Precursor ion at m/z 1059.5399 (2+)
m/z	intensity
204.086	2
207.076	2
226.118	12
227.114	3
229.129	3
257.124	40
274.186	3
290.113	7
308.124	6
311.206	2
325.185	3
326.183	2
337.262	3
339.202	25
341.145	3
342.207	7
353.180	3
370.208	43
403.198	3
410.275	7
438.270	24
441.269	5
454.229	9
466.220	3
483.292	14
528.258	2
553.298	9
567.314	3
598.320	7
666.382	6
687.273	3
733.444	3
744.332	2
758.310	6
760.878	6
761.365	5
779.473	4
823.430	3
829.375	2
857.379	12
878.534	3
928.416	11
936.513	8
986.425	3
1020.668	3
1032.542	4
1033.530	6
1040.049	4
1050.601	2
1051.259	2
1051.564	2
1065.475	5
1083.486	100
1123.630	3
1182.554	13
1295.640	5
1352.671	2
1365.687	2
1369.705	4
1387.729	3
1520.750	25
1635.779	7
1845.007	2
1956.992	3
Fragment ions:
1083.49 y12
370.21 b3
257.12 b2
339.20 PQL internal
1520.75 y16
438.27 PQLV internal
483.29 b4
1182.55 y13
226.12 PQ internal
454.23 LDPQ internal
936.51 b8
1635.78 y17
598.32 b5
760.88 y16^2
441.27 VLLD internal
1295.64 y14
1065.48 y12-H2O
353.18 b3-NH3
229.13 a2
227.11 y2
341.15 DPQ internal
823.43 b7
986.43 y11
528.26 y5
326.18 y3
744.33 y7
Peptide call: (+43.01)-NVLLDPQLVPGGGASEMAVAH (prob. 99%)
Molecular formula: C91H148N26O30S; Monoisotopic mass: 2117.0575 Da; Matched intensity: 70%; Protein: T-complex protein 1 subunit gamma (CCT3, P49368); Protein positions: 400-420; Protein's organism: Homo sapiens; Residues whose order the peaks leave open: N1-V2, P6-Q7, G11-A14, S15-E16, M17-A18, A20-H21

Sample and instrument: The sample analysed here came from Homo sapiens. Experimental condition: strain: BT-474; material: cultured breast cancer cells; extract: full proteome, hydrophilic strong anion exchange fractionation; fraction: 11. Fragmented by HCD.